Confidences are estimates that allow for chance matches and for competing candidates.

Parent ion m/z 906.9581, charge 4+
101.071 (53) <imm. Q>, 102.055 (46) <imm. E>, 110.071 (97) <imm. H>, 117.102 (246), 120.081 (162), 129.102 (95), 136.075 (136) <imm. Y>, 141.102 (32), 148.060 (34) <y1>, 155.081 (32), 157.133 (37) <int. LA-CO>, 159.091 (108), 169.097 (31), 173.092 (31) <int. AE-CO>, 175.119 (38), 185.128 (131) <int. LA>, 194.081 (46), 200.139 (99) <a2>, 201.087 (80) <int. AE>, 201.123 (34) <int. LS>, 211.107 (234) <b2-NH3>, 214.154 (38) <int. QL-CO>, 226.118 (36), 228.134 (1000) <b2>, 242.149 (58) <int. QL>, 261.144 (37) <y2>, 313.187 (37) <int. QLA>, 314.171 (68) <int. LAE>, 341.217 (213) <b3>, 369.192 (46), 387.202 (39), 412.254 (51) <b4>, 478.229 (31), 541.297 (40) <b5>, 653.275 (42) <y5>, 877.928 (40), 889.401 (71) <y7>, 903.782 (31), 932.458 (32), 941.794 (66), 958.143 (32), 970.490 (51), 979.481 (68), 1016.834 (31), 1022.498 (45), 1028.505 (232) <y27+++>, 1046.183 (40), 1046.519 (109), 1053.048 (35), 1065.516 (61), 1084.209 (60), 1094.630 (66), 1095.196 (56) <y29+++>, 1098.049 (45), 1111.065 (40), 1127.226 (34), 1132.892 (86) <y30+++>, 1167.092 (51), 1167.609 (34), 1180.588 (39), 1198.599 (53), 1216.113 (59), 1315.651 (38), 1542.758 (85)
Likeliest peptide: VQLAEPDLEQAAHLIQALSNHEDVIHVYDNIE at M+1
How sure: more likely than not, 75%
Also possible: VQLAEPDLEQAAHLIQALSN(+0.98)HEDVIHVYDNIE [less likely, 10%]; VQLAEPDLEQAAHLIQ(+0.98)ALSNHEDVIHVYDNIE [less likely, 5%]; something else [less likely, 10%]
Source protein: Translational activator of cytochrome c oxidase 1 (TACO1, Q9BSH4)
Residues: 266-297
Species: Homo sapiens
Observed mass: 3623.803 Da (M+1 peak)

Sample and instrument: Organism(s): Homo sapiens. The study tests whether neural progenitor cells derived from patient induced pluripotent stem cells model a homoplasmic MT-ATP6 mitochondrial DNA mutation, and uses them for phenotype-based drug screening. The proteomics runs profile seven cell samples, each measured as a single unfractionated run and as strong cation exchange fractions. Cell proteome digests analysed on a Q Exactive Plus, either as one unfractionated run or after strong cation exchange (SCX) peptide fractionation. Fragmentation used: HCD.